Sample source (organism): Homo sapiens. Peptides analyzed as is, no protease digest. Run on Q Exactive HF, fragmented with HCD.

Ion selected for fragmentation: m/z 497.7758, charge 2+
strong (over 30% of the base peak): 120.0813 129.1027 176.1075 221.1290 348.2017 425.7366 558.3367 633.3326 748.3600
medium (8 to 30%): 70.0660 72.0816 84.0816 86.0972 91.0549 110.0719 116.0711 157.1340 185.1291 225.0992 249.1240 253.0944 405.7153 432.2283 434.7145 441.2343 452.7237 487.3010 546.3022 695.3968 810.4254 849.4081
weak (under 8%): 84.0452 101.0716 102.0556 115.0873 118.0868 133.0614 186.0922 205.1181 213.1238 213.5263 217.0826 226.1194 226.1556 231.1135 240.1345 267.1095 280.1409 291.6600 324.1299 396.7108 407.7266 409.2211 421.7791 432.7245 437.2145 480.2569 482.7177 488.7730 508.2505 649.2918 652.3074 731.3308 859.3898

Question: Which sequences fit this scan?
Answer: LADHAARQL - 99%

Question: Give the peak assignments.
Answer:
m/z 84.0452: imm(Q-NH3)
m/z 86.0972: imm(L/I)
m/z 101.0716: imm(Q)
m/z 110.0719: imm(H)
m/z 157.1340: a2
m/z 185.1291: b2
m/z 280.1409: HAA internal
m/z 324.1299: ADH internal
m/z 348.2017: y6++
m/z 396.7108: y7-H2O++
m/z 405.7153: y7++
m/z 409.2211: a4
m/z 432.2283: b8++
m/z 432.7245: y8-NH3++
m/z 437.2145: b4
m/z 441.2343: y8++
m/z 480.2569: a5
m/z 487.3010: y4
m/z 488.7730: p-H2O++
m/z 508.2505: b5
m/z 558.3367: y5
m/z 695.3968: y6
m/z 810.4254: y7

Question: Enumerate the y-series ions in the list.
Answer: y4, y5, y6, y7 and y8.

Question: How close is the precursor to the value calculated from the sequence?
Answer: The m/z calculates to 497.7751, so the error is +1.5 ppm.

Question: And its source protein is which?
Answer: Exportin-1 (XPO1, O14980), residues 8 to 16.